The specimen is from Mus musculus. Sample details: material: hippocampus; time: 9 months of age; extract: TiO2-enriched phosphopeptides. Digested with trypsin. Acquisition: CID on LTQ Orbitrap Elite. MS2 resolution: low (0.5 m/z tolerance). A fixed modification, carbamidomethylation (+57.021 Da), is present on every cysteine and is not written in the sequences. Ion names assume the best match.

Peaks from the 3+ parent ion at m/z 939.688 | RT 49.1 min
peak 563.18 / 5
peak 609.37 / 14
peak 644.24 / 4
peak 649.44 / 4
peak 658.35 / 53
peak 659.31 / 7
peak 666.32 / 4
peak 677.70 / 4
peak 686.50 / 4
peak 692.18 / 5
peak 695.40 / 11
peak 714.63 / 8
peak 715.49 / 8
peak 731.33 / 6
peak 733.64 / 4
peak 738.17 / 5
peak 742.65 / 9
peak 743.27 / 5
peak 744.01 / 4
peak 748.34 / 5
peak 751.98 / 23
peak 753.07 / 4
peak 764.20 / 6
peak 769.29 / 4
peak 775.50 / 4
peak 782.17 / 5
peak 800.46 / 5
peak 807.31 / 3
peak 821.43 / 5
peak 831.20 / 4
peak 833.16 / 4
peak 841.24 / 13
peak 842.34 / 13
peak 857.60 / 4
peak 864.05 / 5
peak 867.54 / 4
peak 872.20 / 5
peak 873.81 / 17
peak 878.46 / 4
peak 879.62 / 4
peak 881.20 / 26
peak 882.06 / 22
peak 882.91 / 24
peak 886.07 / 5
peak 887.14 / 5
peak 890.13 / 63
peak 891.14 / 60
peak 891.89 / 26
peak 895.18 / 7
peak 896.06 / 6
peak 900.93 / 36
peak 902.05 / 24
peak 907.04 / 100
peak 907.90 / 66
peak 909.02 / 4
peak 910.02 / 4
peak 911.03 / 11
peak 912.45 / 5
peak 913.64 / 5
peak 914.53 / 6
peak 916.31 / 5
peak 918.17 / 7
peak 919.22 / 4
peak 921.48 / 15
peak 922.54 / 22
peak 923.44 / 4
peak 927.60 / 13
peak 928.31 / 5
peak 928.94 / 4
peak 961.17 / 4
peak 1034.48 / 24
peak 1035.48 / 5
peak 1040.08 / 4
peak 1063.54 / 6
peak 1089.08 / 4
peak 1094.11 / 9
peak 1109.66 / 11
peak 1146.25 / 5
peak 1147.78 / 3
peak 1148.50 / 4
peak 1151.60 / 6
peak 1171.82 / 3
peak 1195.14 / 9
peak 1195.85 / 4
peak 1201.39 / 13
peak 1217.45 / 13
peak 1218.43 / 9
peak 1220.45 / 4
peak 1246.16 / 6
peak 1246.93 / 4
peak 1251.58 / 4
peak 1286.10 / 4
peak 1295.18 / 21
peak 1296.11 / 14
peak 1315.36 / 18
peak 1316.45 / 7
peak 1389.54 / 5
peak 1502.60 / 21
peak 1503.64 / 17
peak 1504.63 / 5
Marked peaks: 563.18: y5, 692.18: y6, 807.31: y7, 1315.36: y11, 658.35: y11(2+), 1094.11: y20(2+), 1195.14: y22(2+), 1251.58: y23(2+), 1295.18: y24(2+), 1389.54: b14, 695.40: b14(2+), 1502.60: b15, 1201.39: y10-NH3, 609.37: b12(2+) or y11-H3PO4(2+), 751.98: b15(2+) or y14-H3PO4(2+), 900.93: y16-H2O(2+) or y25-H2O(3+), 1217.45: b12 or y11-H3PO4, 907.04: parent-H3PO4(3+), 1316.45: y11+i, 1503.64: b15+i
Hits:
1) VESLSDGSSHM(ox)AGDLPS(ph)DEDEGEDDK: firm
Modifications: oxidation on M11 and phosphorylation on S17
Chemical formula: C107H166N29O56PS
Matched intensity: 34%
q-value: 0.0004
Protein's organism: Mus musculus
Stretches of unproven order: V1-E2, S5-D6, G7-D14, P16-E19, G22-K26